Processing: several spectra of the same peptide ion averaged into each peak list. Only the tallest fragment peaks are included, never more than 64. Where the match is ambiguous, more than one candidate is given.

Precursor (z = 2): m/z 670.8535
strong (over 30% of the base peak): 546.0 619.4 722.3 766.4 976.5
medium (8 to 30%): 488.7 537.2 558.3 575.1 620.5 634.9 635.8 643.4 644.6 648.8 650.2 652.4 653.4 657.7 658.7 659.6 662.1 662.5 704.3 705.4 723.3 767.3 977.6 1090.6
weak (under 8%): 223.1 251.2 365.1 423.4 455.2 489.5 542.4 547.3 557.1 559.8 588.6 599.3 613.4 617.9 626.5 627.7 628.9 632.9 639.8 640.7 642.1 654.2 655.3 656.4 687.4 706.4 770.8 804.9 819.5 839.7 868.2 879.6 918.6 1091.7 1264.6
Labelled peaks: y5+ = 619.4 | y6+ = 766.4 | y7+ = 879.6 | y8+ = 976.5 | y8++ = 488.7 | y9+ = 1090.6 | y9++ = 546.0 | b2+ = 251.2 | b3+ = 365.1 | b6+ = 722.3 | b7+ = 819.5 | b5-NH3+ = 558.3 | b6-H2O+ = 704.3 | a2+ = 223.1 | a5+ = 547.3 | p-H2O++ = 662.1 | y5+ iso1 = 620.5 | b6+ iso1 = 723.3 | y6+ iso1 = 767.3 | y8+ iso1 = 977.6 | y9+ iso1 = 1091.7
Match: SYNPLFPVFTR 99%
Chemical formula: C65H93N15O16
Intensity explained: 62%
Bonds covered: 6 of 10
Protein match: Uncharacterized transcriptional regulatory protein C530.05 (SPBC530.05, O59741)
Residues: 217-227
Taxon: Schizosaccharomyces pombe
Order not shown by the fragments: S1-Y2, V8-R11

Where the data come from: Species sampled: Schizosaccharomyces pombe. Spectra were acquired by CID fragmentation. MS2 resolution: low (0.5 m/z tolerance).